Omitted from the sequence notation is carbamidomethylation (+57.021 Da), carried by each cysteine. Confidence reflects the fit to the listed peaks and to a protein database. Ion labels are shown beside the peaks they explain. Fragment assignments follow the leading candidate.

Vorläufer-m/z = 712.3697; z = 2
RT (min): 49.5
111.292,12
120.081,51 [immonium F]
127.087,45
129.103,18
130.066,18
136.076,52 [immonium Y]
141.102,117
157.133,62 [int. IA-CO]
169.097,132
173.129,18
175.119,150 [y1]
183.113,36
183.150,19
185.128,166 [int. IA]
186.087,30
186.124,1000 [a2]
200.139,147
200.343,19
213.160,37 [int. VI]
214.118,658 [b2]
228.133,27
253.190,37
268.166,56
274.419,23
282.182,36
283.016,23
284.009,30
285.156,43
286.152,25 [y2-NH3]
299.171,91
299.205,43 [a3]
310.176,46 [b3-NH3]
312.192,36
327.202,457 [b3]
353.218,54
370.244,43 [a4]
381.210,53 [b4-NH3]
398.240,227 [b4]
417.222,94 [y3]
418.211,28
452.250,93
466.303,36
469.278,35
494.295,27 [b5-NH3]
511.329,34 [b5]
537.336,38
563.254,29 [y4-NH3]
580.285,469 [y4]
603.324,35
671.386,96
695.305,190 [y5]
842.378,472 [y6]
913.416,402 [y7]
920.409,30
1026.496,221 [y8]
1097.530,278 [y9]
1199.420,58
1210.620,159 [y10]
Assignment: NVIALAFDYNQR
Conf.: 99%
Modifications: none
Formula: C64H98N18O19
Monoisotopic mass: 1422.7256 Da
Precursor error: -0.5 ppm
Organism: Homo sapiens

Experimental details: Sample source (organism): Homo sapiens. Proteins were cut into peptides with trypsin. Fragmented by HCD.